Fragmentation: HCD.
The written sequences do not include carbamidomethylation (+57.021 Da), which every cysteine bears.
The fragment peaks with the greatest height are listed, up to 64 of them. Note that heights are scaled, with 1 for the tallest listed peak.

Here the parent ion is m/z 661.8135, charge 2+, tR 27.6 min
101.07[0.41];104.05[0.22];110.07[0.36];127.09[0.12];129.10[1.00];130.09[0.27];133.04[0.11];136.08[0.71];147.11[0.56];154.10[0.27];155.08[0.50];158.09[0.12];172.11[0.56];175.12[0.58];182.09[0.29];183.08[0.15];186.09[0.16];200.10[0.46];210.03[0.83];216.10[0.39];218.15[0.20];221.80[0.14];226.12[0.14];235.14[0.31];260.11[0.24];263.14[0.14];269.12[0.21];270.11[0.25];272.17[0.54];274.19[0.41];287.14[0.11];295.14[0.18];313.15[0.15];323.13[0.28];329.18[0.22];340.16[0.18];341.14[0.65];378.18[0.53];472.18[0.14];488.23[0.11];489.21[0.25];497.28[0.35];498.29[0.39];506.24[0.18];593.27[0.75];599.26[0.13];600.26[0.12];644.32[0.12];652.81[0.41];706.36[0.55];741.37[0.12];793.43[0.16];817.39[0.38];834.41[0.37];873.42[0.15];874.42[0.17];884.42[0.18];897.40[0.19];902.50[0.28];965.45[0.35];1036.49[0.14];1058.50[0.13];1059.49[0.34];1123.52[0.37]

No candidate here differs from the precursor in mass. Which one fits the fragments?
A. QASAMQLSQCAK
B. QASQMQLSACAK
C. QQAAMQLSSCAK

Answer: A
A count of matched b and y ions gives 14 for A, 8 for B and 3 for C.

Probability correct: 99%
Annotated peaks: y(1) 147.11; y(2) 218.15; y(3) 378.18; y(4) 506.24; y(5) 593.27; y(6) 706.36; y(7) 834.41; y(8) 965.45; y(9) 1036.49; y(10) 1123.52; b(2) 200.10; b(3) 287.14; b(5) 489.21; b(8) 817.39; y(1)-H2O 129.10; y(1)-NH3 130.09; y(4)-H2O 488.23; b(2)-H2O 182.09; b(2)-NH3 183.08; b(3)-H2O 269.12; b(3)-NH3 270.11; b(4)-H2O 340.16; b(4)-NH3 341.14; b(5)-NH3 472.18; b(6)-H2O 599.26; a(1) 101.07; a(2) 172.11; precursor-H2O²⁺ 652.81; SQ internal 216.10; MQ internal 260.11; QLS internal 329.18; imm M 104.05; imm C(cam) 133.04